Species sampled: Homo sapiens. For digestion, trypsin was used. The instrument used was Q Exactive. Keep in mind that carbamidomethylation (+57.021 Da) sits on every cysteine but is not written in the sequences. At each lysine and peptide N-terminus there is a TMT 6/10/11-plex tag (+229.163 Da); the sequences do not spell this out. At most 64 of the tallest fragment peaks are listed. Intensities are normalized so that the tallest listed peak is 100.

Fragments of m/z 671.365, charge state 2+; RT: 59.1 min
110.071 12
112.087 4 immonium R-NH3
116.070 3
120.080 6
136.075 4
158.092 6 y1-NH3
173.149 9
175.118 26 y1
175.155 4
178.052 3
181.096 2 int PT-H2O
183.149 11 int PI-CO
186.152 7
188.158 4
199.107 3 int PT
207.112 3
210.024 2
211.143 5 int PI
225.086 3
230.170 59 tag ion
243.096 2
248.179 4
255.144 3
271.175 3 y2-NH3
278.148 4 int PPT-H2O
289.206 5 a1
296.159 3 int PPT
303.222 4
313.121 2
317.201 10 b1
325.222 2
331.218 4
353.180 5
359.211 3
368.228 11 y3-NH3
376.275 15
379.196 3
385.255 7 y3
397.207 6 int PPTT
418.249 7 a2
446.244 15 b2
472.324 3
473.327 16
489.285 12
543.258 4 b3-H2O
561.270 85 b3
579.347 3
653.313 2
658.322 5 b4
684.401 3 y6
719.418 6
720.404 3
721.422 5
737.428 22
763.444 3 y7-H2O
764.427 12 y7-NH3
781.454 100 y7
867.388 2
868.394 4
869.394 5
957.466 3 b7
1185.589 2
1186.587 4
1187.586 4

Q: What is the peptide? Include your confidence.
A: SEDPPTTPIR, 0.99

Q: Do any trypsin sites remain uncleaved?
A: There are none.

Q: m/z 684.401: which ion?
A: m/z 684.401 is y6: the last 6 residues (PTTPIR), charge 1+.

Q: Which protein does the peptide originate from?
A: TP53-binding protein 1 (TP53BP1, Q12888), residues 1050 to 1059.